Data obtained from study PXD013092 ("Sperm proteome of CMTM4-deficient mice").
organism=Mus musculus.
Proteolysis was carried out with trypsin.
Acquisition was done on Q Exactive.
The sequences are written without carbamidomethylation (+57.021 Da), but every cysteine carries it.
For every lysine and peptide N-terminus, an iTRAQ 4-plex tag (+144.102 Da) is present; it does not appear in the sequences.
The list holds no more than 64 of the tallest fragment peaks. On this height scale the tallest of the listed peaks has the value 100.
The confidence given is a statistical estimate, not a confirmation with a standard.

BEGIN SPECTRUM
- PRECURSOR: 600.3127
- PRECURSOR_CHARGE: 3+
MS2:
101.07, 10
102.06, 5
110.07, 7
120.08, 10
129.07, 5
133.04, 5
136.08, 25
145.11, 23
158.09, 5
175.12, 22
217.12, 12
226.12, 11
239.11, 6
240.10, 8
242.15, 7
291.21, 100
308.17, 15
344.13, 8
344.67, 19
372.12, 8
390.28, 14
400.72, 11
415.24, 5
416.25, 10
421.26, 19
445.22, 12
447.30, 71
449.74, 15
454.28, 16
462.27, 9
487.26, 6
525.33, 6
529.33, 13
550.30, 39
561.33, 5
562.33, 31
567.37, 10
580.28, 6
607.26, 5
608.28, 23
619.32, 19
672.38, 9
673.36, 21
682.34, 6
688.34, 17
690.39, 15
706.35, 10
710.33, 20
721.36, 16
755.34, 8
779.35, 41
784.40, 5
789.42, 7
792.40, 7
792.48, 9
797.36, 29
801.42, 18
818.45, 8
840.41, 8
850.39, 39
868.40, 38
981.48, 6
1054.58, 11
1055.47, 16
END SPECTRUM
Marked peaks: 291.21 y1 +K, 390.28 y2 +V, 447.30 y3 +G, 562.33 y4 +D, 690.39 y5 +Q, 818.45 y6 +Q, 308.17 b1 +Y, 421.26 b2 +L, 550.30 b3 +E, 710.33 b4 +C, 797.36 b5 +S, 868.40 b6 +A, 981.48 b7 +L, 672.38 y5-H2O, 673.36 y5-NH3, 801.42 y6-NH3, 400.72 y6-H2O^2, 779.35 b5-H2O, 850.39 b6-H2O, 682.34 a4, 840.41 a6, 242.15 internal-LQ, 101.07 Imm-Q, 102.06 Imm-E, 133.04 Imm-C(cam), 136.08 Imm-Y, 145.11 cleaved tag
Best match: YLECSALQQDGVK (99%)
Molecular formula: C72[13C]6H127N19[15N]2O25S
Monoisotopic mass: 1797.9175 Da
Precursor error: -0.7 ppm
Cleavages seen: 12 of 12
Source protein: Rho-related GTP-binding protein RhoG (Rhog, P84096)
Species: Mus musculus
Residues the ladder does not order: none